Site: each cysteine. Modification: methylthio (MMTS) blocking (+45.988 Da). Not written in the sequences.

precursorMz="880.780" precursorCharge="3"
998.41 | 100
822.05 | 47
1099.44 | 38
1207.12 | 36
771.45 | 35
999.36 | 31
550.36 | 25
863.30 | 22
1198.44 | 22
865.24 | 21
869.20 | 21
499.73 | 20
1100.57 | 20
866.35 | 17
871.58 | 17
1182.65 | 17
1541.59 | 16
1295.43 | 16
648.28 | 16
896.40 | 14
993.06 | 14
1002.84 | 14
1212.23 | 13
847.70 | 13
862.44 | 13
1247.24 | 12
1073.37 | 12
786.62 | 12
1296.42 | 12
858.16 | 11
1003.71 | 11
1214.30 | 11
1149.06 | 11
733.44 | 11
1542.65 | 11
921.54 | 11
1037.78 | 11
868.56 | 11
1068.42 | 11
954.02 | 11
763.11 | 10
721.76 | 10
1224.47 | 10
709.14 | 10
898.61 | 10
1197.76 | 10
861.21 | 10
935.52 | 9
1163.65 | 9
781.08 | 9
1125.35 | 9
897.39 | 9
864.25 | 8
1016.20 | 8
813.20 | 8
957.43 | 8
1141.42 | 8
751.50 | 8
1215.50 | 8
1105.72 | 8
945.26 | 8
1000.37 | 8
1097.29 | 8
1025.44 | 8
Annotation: [(499.73, "y10++"), (550.36, "y11++"), (648.28, "b13++"), (721.76, "b14++"), (771.45, "b15++"), (822.05, "b16++"), (954.02, "b19-H2O++"), (998.41, "y10"), (999.36, "y10 isotope"), (1068.42, "b10"), (1099.44, "y11"), (1100.57, "y11 isotope"), (1125.35, "b11"), (1163.65, "y23++"), (1198.44, "y12"), (1207.12, "y24++"), (1212.23, "b24++"), (1224.47, "b12"), (1295.43, "b13"), (1296.42, "b13 isotope"), (1541.59, "b15"), (1542.65, "b15 isotope")]
ID: NISYSDAGLFGVAFVTPGQQAAEVAK
Confidence in the match: good, 90%
PTMs: none
Theoretical neutral mass: 2639.3231 Da
Intensity explained: 52%
Bond coverage: 10 of 25
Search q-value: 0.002
From protein: Uncharacterized protein (BEMITA_LOCUS8091, A0A9P0AEW0)
Position in protein: 318-343
Organism: Bemisia tabaci
Termini: one end was not made by the enzyme
Residues the ladder does not order: N1-I2, Y4-F10, P17-V24, A25-K26

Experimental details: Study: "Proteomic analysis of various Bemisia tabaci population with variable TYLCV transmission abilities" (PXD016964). Biological source: Bemisia tabaci. Digestion enzyme: trypsin. Run on LTQ Orbitrap Velos. MS2 resolution: low (0.5 m/z tolerance).